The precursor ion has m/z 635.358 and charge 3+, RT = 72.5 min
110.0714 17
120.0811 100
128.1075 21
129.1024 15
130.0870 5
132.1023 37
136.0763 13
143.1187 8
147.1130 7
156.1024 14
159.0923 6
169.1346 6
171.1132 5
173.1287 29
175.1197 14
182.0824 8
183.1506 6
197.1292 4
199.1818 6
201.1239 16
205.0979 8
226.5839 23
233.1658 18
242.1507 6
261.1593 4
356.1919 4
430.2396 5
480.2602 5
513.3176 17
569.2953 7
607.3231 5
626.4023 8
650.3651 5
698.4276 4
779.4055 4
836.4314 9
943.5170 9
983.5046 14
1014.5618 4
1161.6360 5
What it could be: {"TVTSAIGLFASTELPLQR": "90%"}
Mods: none
Monoisotopic mass: 1903.0415 Da
Cleavages seen: 7 of 17
Precursor neutral mass: 1903.052 Da
Assigned peaks:
imm. F: 120.08
internal-IG-CO: 143.12
internal-IG: 171.11
a_2: 173.13
y_1: 175.12
b_2: 201.12
internal-LF-CO: 233.17
internal-LQ: 242.15
internal-LF: 261.16
y_4: 513.32
y_5: 626.40
y_8: 943.52
y_9: 1014.56
y_10: 1161.64

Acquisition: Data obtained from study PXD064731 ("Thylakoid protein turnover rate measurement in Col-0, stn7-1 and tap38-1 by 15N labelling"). Sample species: Arabidopsis thaliana. The study asks how state transitions affect thylakoid protein turnover in Arabidopsis. In vivo 15N labelling was used to measure turnover rates in wild type Col-0 and in stn7-1 and tap38-1 knockout mutants, which are locked in State I and State II respectively. Only two wild-type runs, at labelling time points T0 and T1, are present here. Recorded for this sample: strain: Col-0; genotype: wild type; treatment: 15N metabolic labelling. The protease here was trypsin. Recorded with HCD fragmentation (instrument: Orbitrap Exploris 240).